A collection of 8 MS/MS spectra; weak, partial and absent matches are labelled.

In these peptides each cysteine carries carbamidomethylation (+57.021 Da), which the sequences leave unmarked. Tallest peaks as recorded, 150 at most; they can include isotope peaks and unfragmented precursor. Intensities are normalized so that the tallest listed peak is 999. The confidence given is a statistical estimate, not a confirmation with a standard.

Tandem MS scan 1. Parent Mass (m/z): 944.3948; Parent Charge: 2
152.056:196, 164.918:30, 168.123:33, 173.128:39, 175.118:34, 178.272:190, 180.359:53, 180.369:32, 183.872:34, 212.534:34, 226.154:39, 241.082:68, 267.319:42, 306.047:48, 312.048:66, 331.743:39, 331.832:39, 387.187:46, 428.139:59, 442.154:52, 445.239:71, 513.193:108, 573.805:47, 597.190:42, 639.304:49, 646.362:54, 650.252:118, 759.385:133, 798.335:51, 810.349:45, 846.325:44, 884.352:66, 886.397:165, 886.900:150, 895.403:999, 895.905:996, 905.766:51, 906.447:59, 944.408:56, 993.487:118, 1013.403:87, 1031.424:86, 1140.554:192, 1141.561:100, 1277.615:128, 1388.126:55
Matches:
1. (ac)-S(ph)ESNAHFSFPKEEEK | 75%
2. (ac)-SES(ph)NAHFSFPKEEEK | 25%
These differ only in where the modification sits.
Ion assignments (top candidate):
  226.154 int. PK
  241.082 b2-H3PO4
  387.187 y3-H2O
  442.154 b4-H3PO4
  513.193 b5-H3PO4
  639.304 y10++
  650.252 b6-H3PO4
  759.385 y6
  884.352 b8-H3PO4
  895.403 precursor-H3PO4++
  895.905 precursor-H3PO4++ iso1
  906.447 y7
  993.487 y8
  1031.424 b9-H3PO4
  1140.554 y9
  1141.561 y9 iso1
  1277.615 y10

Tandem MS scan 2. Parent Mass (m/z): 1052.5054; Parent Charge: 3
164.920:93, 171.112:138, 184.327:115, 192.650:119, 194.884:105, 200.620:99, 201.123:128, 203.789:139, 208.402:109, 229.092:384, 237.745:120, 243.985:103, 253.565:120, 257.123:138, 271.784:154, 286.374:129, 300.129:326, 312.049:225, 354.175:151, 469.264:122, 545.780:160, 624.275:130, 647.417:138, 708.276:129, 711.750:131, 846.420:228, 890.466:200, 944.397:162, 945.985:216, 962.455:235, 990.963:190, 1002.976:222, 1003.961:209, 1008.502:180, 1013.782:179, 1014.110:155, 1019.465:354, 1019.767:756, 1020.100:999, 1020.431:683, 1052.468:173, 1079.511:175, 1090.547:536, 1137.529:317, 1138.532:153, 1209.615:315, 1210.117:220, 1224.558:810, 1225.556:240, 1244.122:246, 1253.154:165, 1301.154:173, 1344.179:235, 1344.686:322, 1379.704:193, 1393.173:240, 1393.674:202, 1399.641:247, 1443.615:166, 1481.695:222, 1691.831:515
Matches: none found

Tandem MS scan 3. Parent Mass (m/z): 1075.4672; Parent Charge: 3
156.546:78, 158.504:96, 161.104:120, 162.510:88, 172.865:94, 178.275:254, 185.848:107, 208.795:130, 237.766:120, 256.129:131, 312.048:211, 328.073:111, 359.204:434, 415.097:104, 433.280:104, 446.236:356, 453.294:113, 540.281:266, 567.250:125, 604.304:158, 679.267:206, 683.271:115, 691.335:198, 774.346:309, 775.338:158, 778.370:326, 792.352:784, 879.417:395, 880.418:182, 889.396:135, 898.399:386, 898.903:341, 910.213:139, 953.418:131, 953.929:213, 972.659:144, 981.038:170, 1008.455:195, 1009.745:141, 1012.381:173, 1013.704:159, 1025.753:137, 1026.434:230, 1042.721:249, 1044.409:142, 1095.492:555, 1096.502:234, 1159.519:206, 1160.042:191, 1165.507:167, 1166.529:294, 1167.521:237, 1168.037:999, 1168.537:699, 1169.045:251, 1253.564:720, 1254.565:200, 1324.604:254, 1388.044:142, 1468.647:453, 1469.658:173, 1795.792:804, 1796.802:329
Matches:
1. S(ph)NSSSSFLPSVQQPTEGSASASETSSSASPSR | 30%
2. SNSS(ph)SSFLPSVQQPTEGSASASETSSSASPSR | 20%
3. SNSSS(ph)SFLPSVQQPTEGSASASETSSSASPSR | 15%
4. SNSSSS(ph)FLPSVQQPTEGSASASETSSSASPSR | 15%
5. something else | 20%
These differ only in where the modification sits.
Ion assignments (top candidate):
  256.129 int. ASP
  359.204 y3
  446.236 y4
  540.281 int. PSVQQ
  604.304 y6
  679.267 b7-H3PO4
  691.335 y7
  778.370 y8
  792.352 b8-H3PO4
  879.417 y9
  880.418 y9 iso1
  889.396 b9-H3PO4
  898.399 y19++
  898.903 y19++ iso1
  953.418 y20-H2O++
  953.929 y20-H2O++ iso1
  1008.455 y10
  1095.492 y11
  1096.502 y11 iso1
  1159.519 y24-NH3++
  1166.529 y12
  1167.521 y12 iso1
  1168.037 y24++
  1168.537 y24++ iso1
  1169.045 y24++ iso2
  1253.564 y13
  1254.565 y13 iso1
  1324.604 y14
  1468.647 y16
  1469.658 y16 iso1
  1795.792 y19
  1796.802 y19 iso1

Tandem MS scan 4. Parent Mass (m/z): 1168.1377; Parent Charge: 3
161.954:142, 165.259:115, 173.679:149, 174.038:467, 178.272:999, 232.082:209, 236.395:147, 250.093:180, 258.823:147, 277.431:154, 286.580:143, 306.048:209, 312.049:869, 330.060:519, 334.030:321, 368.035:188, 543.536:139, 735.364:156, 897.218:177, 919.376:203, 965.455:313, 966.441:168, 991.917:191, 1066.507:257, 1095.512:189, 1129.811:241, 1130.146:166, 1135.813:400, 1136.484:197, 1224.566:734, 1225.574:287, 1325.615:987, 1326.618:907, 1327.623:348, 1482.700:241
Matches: not identified

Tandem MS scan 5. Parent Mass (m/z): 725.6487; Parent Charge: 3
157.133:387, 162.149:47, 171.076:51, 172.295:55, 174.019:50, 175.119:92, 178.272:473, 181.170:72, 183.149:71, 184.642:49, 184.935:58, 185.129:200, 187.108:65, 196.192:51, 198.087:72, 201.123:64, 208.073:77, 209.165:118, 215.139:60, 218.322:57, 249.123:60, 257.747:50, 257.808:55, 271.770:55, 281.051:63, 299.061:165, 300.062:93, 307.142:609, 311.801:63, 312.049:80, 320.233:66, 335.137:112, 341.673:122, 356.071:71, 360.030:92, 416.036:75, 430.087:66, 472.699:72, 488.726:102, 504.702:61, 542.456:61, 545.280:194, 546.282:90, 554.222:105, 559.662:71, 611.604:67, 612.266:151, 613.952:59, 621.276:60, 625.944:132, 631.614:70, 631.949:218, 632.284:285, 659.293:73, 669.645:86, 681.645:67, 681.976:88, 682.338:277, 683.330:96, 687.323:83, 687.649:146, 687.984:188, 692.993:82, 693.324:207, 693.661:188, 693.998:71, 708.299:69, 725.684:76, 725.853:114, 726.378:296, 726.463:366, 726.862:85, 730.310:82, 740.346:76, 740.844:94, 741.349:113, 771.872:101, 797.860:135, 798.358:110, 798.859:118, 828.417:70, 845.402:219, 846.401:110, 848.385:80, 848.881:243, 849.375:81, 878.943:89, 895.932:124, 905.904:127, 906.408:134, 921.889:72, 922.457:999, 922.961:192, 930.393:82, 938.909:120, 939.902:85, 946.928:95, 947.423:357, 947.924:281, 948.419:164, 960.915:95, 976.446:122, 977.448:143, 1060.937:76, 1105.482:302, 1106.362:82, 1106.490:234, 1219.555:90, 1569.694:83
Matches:
1. ALT(ph)NTDNFIEMYHNQQR | 90%
2. ALTNT(ph)DNFIEMYHNQQR | 10%
These differ only in where the modification sits.
Ion assignments (top candidate):
  157.133 a2
  175.119 y1
  185.129 b2
  341.673 y5++
  488.726 y7++
  545.280 y4
  546.282 y4 iso1
  682.338 y5
  683.330 y10++
  692.993 precursor-H3PO4+++
  740.346 y11++
  740.844 y11++ iso1
  741.349 y11++ iso2
  797.860 y12++
  798.358 y12++ iso1
  798.859 y12++ iso2
  845.402 y6
  846.401 y6 iso1
  848.385 y13++
  946.928 y15-H3PO4++
  976.446 y7
  977.448 y7 iso1
  1105.482 y8
  1106.490 y8 iso1

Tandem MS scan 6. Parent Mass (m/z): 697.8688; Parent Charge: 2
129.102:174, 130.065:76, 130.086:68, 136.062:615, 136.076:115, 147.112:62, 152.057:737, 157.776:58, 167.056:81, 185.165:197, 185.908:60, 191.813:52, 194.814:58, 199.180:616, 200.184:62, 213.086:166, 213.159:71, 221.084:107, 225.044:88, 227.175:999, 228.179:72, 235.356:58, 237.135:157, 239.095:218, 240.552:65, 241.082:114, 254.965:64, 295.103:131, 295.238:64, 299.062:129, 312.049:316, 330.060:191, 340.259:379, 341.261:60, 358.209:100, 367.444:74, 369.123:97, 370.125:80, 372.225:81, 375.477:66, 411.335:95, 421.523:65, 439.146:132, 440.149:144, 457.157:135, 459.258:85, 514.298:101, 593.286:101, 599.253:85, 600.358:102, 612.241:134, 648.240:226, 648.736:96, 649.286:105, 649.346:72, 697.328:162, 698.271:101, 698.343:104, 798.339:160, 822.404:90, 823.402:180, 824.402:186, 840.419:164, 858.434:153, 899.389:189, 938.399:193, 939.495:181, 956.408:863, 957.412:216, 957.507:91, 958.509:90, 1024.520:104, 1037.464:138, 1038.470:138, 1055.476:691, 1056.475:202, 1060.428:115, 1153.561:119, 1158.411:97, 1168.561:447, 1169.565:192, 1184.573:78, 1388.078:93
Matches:
1. ILIVGTSVSS(ph)PNK | 75%
2. ILIVGTSVS(ph)SPNK | 20%
These differ only in where the modification sits.
Ion assignments (top candidate):
  129.102 y1-H2O
  130.086 y1-NH3
  147.112 y1
  185.165 int. IV-CO
  199.180 a2
  200.184 a2 iso1
  213.159 int. IV
  227.175 b2
  228.179 b2 iso1
  340.259 b3
  341.261 b3 iso1
  358.209 y3
  612.241 y5
  798.339 y7
  858.434 y9-H3PO4
  899.389 y8
  938.399 y9-H2O
  956.408 y9
  957.412 y9 iso1
  957.507 y10-H3PO4
  958.509 y10-H3PO4 iso1
  1037.464 y10-H2O
  1038.470 y10-H2O iso1
  1055.476 y10
  1056.475 y10 iso1
  1168.561 y11
  1169.565 y11 iso1

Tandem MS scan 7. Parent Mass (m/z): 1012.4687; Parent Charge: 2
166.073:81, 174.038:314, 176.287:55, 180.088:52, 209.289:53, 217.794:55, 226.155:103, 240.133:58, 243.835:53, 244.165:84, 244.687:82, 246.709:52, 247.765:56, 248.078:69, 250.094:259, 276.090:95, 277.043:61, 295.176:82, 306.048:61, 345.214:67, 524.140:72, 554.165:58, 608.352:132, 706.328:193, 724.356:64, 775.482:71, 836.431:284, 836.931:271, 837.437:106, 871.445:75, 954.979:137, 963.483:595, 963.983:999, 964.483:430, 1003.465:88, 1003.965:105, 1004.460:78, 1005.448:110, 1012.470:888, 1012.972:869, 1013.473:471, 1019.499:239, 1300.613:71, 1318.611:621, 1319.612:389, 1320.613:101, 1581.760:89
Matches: not identified

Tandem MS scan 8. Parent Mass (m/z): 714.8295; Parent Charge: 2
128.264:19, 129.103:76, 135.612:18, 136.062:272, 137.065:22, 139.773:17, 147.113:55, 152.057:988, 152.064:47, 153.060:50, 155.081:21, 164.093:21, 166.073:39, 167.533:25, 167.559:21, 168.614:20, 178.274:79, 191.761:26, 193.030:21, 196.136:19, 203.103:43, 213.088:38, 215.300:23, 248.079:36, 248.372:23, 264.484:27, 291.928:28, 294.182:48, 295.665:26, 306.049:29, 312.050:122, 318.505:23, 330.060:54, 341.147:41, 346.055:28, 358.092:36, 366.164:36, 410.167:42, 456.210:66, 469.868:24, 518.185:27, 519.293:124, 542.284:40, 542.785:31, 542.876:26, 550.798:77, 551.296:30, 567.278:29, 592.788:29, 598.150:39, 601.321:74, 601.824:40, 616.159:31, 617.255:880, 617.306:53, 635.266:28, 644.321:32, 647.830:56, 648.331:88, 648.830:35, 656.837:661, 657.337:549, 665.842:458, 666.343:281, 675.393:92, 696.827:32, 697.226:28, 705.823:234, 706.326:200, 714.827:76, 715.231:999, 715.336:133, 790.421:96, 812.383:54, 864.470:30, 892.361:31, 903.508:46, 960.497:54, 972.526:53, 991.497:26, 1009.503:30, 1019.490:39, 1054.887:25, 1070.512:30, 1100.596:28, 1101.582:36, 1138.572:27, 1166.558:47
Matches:
1. ETQS(ph)LDRPQFK | 98%
Ion assignments:
  129.103 y1-H2O
  147.113 y1
  203.103 a2
  213.088 b2-H2O
  294.182 y2
  341.147 b3-H2O
  519.293 y4
  550.798 y9-H3PO4++
  551.296 y9-H3PO4++ iso1
  592.788 b10-H3PO4++
  601.321 y10-H3PO4++
  601.824 y10-H3PO4++ iso1
  665.842 precursor-H3PO4++
  666.343 precursor-H3PO4++ iso1
  675.393 y5
  705.823 precursor-H2O++
  706.326 precursor-H2O++ iso1
  714.827 precursor++
  790.421 y6
  812.383 b7-H3PO4
  892.361 b7-H2O
  903.508 y7
  972.526 y8-H3PO4
  1070.512 y8
  1100.596 y9-H3PO4
  1101.582 y9-H3PO4 iso1

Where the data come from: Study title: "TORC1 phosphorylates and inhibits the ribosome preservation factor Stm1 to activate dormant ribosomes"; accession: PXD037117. Organisms in this study: Saccharomyces cerevisiae and Homo sapiens. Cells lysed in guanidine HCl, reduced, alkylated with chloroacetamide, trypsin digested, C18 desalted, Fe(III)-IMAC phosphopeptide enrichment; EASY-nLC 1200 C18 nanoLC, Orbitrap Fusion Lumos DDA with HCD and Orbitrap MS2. Acquisition instrument: Orbitrap Fusion Lumos.